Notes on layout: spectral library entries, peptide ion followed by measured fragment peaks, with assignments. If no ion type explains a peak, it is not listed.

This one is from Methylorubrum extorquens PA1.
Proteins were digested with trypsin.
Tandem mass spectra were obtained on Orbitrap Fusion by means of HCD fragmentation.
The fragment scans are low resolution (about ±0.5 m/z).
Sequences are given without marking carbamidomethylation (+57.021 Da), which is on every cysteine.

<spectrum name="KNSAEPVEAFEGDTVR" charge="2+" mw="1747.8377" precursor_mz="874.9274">
<peak_mz>1620.87 1506.81 1349.62 1348.66 1220.70 1219.63 1023.64 894.48 877.57 865.86 823.36 726.49 676.23 547.40 530.35 513.19 384.13 375.21 330.16 226.13 175.13</peak_mz>
<intensity>6 14 5 6 20 100 14 16 8 19 12 12 6 16 30 7 6 10 8 8 10</intensity>
<annotation>"y15" "y14" "y12+i" "y12" "y11+i" "y11" "y9" "y8" "y8-NH3" "prec-H2O^2" "y7" "b7" "y6" "y5" "b5" "b5-NH3" "b4-NH3" "y3" "b3" "b2-NH3" "y1"</annotation>
</spectrum>
Reliability: 0.99

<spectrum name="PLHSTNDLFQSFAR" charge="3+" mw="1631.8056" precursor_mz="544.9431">
<peak_mz>878.50 765.47 756.45 755.42 608.28 481.38 480.24 439.74 425.91 393.25 383.34 348.15 246.08 175.23 120.16</peak_mz>
<intensity>27 55 30 72 86 17 85 16 13 22 94 10 9 22 100</intensity>
<annotation>"b8" "b7" "y6+i" "y6" "y5" "y4+i" "y4" "b8^2" "y7-H2O^2" "y3" "b7^2" "b3" "y2" "y1" "F immonium"</annotation>
</spectrum>
Reliability: 0.99